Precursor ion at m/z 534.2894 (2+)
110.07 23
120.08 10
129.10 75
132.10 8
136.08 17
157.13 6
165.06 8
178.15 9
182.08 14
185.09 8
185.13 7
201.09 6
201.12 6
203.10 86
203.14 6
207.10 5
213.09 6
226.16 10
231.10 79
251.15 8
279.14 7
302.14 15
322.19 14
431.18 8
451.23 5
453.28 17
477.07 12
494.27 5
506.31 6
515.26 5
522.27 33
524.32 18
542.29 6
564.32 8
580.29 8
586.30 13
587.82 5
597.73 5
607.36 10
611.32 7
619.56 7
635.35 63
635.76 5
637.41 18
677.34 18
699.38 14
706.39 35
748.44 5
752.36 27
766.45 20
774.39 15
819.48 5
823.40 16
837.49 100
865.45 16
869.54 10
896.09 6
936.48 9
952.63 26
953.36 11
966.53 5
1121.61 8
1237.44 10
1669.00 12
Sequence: TEAEIAHIAL
Probability: 0.99
Modified residues: none | Mass error: -1.5 ppm | Intensity explained: 48% | Order not shown by the fragments: none
Annotation: 837.49 (y8) | 203.10 (a2) | 231.10 (b2) | 752.36 (b7) | 110.07 (immonium H) | 766.45 (y7) | 637.41 (y6) | 524.32 (y5) | 453.28 (y4) | 865.45 (b8) | 302.14 (b3) | 322.19 (internal IAH) | 936.48 (b9) | 251.15 (internal HI) | 132.10 (y1) | 431.18 (b4) | 185.13 (y2-H2O) | 201.09 (internal EA) | 203.14 (y2) | 213.09 (b2-H2O) | 966.53 (y9) | 451.23 (internal EIAH) | 819.48 (y8-H2O) | 748.44 (y7-H2O)

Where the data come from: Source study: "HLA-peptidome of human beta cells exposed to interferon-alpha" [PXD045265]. Species of origin: Homo sapiens. Sample conditions: strain: ECN90 beta-cell line; material: pancreatic beta cells; treatment: interferon-alpha; fraction: even HPLC fractions pool. Digestion: none; peptides measured without protease treatment. Recorded on Q Exactive HF.